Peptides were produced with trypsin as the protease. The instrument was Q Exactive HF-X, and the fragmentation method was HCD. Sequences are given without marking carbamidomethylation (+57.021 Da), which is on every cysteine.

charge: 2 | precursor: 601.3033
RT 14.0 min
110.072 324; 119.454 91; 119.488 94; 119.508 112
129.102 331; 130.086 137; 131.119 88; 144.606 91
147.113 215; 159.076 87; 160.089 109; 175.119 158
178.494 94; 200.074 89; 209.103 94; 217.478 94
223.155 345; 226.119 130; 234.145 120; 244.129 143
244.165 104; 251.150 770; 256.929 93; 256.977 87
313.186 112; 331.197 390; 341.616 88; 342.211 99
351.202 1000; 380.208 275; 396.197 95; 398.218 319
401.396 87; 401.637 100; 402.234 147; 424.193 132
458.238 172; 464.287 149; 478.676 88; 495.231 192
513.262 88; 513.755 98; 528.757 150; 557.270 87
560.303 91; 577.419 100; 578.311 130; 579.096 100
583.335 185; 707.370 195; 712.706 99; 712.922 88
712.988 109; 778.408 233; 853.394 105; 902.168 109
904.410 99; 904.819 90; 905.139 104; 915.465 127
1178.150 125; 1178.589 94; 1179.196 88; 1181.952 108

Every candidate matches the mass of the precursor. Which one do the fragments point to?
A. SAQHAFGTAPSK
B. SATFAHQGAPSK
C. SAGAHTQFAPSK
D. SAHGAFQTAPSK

Option A, SAQHAFGTAPSK. b and y ions with a match: 12 for A, 5 for B, 9 for C and 7 for D.

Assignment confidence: 0.99
Marked peaks: 147.113: y1, 234.145: y2, 331.197: y3, 402.234: y4, 560.303: y6, 707.370: y7, 778.408: y8, 915.465: y9, 458.238: y9++, 159.076: b2, 424.193: b4, 495.231: b5, 129.102: y1-H2O, 130.086: y1-NH3, 313.186: y3-H2O, 513.262: y10-H2O++, 513.755: y10-NH3++, 853.394: b9-H2O, 396.197: a4, 110.072: imm(H)